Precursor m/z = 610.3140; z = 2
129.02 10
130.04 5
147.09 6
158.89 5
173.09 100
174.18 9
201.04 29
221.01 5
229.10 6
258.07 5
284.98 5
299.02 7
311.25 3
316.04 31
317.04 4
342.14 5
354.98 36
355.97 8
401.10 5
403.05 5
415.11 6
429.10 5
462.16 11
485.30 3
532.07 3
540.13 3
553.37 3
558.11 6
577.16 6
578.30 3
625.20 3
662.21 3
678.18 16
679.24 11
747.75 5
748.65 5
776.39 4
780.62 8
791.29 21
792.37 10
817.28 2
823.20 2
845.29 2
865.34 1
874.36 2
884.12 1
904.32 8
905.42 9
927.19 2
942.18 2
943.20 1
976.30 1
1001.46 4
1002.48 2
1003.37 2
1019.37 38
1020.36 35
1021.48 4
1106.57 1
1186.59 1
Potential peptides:
* SIDLLTDWEK: 0.99
PTMs: none
Matched intensity: 59%
Bonds covered: 7 of 9
Ions assigned: 147.09 y1 | 462.16 y3 | 577.16 y4 | 678.18 y5 | 791.29 y6 | 904.32 y7 | 1019.37 y8 | 201.04 b2 | 316.04 b3 | 429.10 b4 | 129.02 y1-H2O | 258.07 y2-H2O | 1001.46 y8-H2O | 299.02 b3-NH3 | 625.20 b6-H2O | 173.09 a2 | 401.10 a4 | 158.89 imm W | 792.37 y6+i

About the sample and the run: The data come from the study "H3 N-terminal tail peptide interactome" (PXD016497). The sample was taken from Xenopus laevis. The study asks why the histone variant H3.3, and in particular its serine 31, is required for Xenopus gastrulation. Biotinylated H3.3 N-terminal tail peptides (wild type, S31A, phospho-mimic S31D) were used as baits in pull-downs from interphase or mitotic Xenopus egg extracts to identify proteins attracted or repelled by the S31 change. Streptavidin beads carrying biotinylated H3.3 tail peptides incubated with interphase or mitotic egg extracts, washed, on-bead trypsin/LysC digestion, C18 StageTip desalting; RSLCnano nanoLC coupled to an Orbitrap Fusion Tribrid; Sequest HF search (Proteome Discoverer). The sample: material: egg extract; extract: biotinylated H3.3 N-terminal tail peptide pull-down, streptavidin beads. Proteolysis was carried out with trypsin. These are HCD spectra. MS2 resolution: low (0.5 m/z tolerance).